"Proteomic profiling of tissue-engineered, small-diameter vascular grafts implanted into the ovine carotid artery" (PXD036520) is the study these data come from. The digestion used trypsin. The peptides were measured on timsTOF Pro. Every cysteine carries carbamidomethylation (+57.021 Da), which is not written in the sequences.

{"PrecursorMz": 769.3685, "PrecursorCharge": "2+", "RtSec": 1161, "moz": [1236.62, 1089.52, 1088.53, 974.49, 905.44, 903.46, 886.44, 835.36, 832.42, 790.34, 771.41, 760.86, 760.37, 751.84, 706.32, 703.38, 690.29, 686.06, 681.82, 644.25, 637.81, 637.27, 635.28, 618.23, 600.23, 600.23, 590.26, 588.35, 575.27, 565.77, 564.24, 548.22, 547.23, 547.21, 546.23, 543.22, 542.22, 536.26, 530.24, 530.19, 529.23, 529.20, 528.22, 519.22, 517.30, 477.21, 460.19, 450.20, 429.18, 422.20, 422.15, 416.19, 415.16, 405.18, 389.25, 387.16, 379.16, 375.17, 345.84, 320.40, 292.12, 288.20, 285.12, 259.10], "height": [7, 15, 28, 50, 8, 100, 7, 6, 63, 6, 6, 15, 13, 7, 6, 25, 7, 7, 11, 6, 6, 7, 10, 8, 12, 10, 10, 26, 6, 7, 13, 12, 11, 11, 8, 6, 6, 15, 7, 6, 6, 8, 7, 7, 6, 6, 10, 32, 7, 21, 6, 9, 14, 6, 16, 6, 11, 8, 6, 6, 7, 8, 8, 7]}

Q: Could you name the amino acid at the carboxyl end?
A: Arginine, i.e. R.

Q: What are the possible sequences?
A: ASSGFNAAEDAQTLR
Confidence in the match: 99%
Alternatives: n/a

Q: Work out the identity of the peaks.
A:
b4-18 285.12
y2 288.20
int. SSGF 379.16
y3 389.25
a5 422.20
b5 450.20
y4 517.30
y10-17^2 536.26
b6-18 546.23
b6-17 547.21
b6 564.24
y5 588.35
b7 635.28
y12-18^2 637.81
y13-17^2 681.82
y6 703.38
b8 706.32
p-18^2 760.37
p-17^2 760.86
y7 832.42
b9 835.36
y8-17 886.44
y8 903.46
y9 974.49
y10 1088.53

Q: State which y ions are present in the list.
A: y2, y3, y4, y5, y6, y7, y8, y9 and y10.

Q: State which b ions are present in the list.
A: b5, b6, b7, b8 and b9.

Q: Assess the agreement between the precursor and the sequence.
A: The error is +3.6 ppm, given a calculated m/z of 769.3657.

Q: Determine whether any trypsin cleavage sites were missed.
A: Zero.